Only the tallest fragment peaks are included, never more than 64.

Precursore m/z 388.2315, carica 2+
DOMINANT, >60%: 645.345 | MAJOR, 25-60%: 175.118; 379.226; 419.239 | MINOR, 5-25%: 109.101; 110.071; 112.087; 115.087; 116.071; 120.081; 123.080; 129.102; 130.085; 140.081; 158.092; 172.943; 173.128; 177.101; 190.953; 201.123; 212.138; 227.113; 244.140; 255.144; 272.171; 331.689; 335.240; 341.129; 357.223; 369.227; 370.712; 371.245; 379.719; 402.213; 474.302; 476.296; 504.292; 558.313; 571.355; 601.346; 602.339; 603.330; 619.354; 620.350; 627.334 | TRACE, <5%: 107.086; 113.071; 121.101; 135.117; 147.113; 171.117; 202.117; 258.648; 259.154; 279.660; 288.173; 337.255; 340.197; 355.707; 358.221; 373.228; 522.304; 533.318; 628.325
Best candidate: LHPVGPR
Match probability: 0.35
Runners-up: n/a
Fragment matches: y1 +R = 175.118, y2 +P = 272.171, y6++ = 331.689, b5 = 504.292, b6 +P = 601.346, y1-NH3 = 158.092, y2-NH3 = 255.144, y6-NH3 = 645.345, a5 = 476.296, prec-H2O++ = 379.226, prec-NH3++ = 379.719, imm H = 110.071, imm R-NH3 = 112.087

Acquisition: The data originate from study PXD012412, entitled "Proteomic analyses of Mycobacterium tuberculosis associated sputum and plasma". Species in the dataset: Mycobacterium tuberculosis and Homo sapiens. Experimental condition: extract: FASP tryptic digest. The proteins underwent trypsin digestion. Instrument used: Q Exactive. Fragmentation used: HCD.